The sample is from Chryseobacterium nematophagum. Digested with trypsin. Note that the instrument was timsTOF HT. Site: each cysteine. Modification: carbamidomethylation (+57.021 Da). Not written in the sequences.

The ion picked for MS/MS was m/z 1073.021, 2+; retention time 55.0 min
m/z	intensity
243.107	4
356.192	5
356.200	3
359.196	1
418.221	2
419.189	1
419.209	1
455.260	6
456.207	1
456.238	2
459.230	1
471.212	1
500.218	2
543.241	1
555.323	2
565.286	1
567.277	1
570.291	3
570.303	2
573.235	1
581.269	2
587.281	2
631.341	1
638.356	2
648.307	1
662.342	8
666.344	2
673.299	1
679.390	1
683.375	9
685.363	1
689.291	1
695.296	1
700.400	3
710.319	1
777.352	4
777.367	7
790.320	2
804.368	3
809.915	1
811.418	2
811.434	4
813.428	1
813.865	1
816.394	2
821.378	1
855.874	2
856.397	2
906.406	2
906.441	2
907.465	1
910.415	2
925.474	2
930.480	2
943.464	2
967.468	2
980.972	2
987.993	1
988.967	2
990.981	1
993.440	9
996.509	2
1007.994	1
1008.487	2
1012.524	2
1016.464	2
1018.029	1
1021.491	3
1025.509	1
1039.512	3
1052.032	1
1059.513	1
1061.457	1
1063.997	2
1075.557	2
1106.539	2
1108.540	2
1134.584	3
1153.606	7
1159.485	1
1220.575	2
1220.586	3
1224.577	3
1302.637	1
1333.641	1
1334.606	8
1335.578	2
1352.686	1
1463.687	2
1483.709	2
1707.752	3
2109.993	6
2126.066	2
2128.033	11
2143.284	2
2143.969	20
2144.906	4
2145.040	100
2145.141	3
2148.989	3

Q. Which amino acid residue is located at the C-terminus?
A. Arginine, symbol R.

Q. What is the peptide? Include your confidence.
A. NQLVDLQNNLSEDPFGWR (prob. 0.99)

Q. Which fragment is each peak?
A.
243.107,b2+
356.192,b3+
418.221,y3+
455.260,b4+
565.286,y4+
570.291,b5+
662.342,y5+
666.344,b6-NH3+
683.375,b6+
777.367,y6+
811.434,b7+
906.406,y7+
907.465,b8-H2O+
925.474,b8+
943.464,y16-NH3++
993.440,y8+
1021.491,b9-H2O+
1039.512,b9+
1063.997,precursor-H2O++
1106.539,y9+
1134.584,b10-H2O+
1220.575,y10+
1334.606,y11+
1483.709,b13+
2145.040,precursor+

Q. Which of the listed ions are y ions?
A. y3, y4, y5, y6, y7, y8, y9, y10 and y11.